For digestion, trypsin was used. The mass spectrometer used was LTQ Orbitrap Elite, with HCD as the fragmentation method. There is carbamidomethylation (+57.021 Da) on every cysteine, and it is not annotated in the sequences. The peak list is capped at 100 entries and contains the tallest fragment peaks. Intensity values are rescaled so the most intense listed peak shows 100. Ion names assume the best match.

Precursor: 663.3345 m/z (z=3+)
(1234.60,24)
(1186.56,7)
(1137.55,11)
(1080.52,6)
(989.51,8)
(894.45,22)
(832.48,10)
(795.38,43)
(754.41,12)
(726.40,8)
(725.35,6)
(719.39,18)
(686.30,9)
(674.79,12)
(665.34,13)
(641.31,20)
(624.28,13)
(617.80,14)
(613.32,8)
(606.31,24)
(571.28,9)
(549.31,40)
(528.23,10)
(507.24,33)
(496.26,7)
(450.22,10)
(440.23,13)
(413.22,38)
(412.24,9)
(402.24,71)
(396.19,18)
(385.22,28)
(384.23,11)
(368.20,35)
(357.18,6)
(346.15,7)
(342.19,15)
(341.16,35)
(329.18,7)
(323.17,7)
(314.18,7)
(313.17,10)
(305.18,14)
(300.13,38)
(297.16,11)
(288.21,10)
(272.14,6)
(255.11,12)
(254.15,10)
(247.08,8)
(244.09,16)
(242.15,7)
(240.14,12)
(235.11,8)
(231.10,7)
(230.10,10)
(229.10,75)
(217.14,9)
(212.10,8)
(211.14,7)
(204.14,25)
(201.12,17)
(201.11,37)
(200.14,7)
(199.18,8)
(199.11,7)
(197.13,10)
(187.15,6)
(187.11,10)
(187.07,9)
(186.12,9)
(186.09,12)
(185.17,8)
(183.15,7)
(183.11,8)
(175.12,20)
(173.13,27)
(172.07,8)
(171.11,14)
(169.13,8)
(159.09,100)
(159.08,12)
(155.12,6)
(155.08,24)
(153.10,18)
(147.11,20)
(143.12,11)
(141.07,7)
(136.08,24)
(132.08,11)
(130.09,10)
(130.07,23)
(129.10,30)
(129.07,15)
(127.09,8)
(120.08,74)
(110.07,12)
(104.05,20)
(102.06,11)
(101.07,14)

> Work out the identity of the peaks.
159.09 (imm(W)); 229.10 (int. PM); 120.08 (imm(F)); 402.24 (y4); 795.38 (y7); 549.31 (y5); 413.22 (b5); 300.13 (b4); 201.11 (int. PM-CO); 341.16 (int. PGW); 129.10 (y1-H2O); 385.22 (a5); 204.14 (y2); 1234.60 (y11); 155.08 (int. PG); 894.45 (y8); 641.31 (b7); 104.05 (imm(M)); 147.11 (y1); 396.19 (b5-NH3); 342.19 (int. IPM); 129.07 (b2); 305.18 (y3); 101.07 (a2); 617.80 (y11 2+); 171.11 (int. PT-CO); 440.23 (int. PGWV); 665.34 (y12-H2O 2+); 624.28 (b7-NH3); 159.08 (int. TG); 186.09 (b3); 384.23 (y4-H2O); 1137.55 (y10); 187.11 (y2-NH3); 130.09 (y1-NH3); 686.30 (int. PGWVMD); 571.28 (int. PGWVM); 186.12 (y2-H2O); 247.08 (int. MD); 127.09 (int. PG-CO); 613.32 (a7); 172.07 (int. GN); 211.14 (int. IP); 141.07 (int. TG-H2O); 346.15 (int. VMD); 496.26 (int. PMIPG); 183.15 (int. IP-CO); 199.11 (int. PT); 272.14 (a4); 1080.52 (y9)

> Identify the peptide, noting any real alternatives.
AGGNIPMIPGWVMDFPTGK
Match confidence: secure, 99%

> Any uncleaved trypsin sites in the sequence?
Count: 0.

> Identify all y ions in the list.
y1, y2, y3, y4, y5, y7, y8, y9, y10 and y11.

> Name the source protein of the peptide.
Hexokinase-2 (HXK2, P83776), residues 59 to 77.

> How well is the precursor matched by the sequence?
Computed m/z 663.3305, giving +6.1 ppm error.